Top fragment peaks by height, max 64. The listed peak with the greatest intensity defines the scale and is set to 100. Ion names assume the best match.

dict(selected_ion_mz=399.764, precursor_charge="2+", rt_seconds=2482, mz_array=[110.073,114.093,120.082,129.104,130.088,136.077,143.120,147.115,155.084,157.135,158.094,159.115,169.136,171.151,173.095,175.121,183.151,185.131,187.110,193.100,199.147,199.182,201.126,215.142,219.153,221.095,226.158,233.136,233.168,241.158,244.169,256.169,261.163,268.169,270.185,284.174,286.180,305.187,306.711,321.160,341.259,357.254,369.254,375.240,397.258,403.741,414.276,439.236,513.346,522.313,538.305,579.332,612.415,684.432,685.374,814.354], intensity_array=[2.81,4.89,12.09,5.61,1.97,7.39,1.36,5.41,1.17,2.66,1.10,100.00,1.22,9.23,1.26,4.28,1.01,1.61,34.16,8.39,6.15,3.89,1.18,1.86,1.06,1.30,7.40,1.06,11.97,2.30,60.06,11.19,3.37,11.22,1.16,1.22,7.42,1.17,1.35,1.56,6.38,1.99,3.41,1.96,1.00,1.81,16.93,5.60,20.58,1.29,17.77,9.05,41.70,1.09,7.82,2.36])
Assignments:
mz,ion
129.104,y1-H2O
130.088,y1-NH3
147.115,y1
159.115,a2
171.151,internal VV-CO
187.110,b2
199.147,internal VV
226.158,y2-H2O
244.169,y2
256.169,internal VVG
268.169,b3-H2O
270.185,internal VGL
286.180,b3
306.711,y6(2+)
357.254,y3
369.254,internal VVGL
414.276,y4
513.346,y5
612.415,y6
Proposed peptide: SVVVGLPK [firm, 99%]
PTMs: none
Molecular formula: C37H67N9O10
Intensity explained: 71%
Cleavages seen: 6 of 7
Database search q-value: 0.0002

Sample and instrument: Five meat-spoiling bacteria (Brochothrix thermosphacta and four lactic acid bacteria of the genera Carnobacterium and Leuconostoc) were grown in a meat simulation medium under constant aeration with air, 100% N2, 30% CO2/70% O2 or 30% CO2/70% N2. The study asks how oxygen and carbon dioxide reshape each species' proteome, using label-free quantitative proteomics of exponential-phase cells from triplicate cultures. The sample: material: bacterial cells; medium: meat simulation medium; time: exponential growth phase. The sample was digested using trypsin. Fragmentation was carried out by HCD, with Q Exactive HF-X as the instrument.